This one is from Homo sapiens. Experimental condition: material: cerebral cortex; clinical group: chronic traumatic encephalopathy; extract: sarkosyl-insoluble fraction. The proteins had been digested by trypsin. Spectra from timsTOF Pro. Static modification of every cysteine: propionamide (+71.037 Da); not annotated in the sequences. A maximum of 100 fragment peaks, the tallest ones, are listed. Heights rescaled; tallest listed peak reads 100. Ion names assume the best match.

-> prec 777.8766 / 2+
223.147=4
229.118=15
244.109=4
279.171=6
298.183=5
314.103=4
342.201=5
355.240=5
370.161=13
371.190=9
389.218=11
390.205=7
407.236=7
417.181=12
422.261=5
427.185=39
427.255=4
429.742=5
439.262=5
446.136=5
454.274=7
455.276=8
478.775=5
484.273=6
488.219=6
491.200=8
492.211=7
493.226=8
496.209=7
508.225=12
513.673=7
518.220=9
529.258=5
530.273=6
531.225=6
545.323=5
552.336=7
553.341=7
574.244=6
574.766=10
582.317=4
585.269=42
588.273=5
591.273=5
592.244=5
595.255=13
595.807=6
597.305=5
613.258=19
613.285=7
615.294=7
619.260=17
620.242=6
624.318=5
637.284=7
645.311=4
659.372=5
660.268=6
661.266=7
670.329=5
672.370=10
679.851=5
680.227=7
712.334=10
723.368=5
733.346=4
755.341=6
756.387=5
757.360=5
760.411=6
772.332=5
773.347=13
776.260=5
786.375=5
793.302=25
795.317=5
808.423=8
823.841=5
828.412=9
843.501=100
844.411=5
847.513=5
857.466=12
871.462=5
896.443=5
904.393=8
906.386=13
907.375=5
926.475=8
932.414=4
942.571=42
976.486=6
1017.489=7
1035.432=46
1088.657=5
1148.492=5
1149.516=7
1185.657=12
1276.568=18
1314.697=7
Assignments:
- 279.17: y2
- 407.24: y3
- 491.20: b4
- 619.26: b5
- 793.30: b6
- 906.39: b7
- 1035.43: b8
- 1148.49: b9
- 1276.57: b10
- 389.22: y3-H2O
- 390.21: y3-NH3
Ranked matches: {"MMLDQCLELQLF": "very high, 99%"}
Modifications: only the fixed ones | Formula: C68H111N15O20S3 | Mass error: +6.1 ppm | Intensity explained: 17% | Protein: Spectrin alpha chain, non-erythrocytic 1 (SPTAN1, Q13813) | Residues: 1439-1450 | Peptide ends: one end was not made by the enzyme | Order taken from the database: M1-D4, L11-F12